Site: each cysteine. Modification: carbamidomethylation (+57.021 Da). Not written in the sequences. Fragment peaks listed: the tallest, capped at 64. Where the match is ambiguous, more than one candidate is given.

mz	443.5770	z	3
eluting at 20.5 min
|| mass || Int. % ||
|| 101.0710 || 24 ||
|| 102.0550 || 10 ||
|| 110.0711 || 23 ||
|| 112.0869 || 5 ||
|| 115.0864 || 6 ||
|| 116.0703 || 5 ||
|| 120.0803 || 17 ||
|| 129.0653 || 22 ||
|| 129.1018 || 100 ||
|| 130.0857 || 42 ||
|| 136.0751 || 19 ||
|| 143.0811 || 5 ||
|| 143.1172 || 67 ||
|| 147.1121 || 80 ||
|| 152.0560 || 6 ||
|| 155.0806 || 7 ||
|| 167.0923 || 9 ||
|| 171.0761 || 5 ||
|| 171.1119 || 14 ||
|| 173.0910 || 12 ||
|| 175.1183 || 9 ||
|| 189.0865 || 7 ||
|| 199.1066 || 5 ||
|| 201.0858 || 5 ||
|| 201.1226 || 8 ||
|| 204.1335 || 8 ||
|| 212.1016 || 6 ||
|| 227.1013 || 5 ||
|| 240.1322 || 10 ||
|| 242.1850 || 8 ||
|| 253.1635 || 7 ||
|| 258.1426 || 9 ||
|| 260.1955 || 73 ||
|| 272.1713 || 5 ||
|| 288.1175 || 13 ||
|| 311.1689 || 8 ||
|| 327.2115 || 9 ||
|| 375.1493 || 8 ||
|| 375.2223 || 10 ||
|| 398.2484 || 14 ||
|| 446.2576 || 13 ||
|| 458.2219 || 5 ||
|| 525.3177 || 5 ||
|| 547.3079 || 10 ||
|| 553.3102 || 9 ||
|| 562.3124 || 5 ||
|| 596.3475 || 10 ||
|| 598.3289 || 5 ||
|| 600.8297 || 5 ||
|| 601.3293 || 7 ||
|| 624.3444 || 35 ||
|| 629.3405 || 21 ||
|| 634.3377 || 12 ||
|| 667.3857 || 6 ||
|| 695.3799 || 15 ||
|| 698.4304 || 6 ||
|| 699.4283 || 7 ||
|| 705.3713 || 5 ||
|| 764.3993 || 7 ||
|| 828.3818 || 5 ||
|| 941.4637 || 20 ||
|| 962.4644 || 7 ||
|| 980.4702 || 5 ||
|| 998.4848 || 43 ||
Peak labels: no assignments
Sequence: none found

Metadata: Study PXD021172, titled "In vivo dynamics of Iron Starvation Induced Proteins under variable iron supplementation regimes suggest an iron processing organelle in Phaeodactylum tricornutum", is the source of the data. Material from Phaeodactylum tricornutum was analysed. Sample details: material: cells. Protease for the digest: trypsin. Measurements were performed with Q Exactive Plus as the instrument.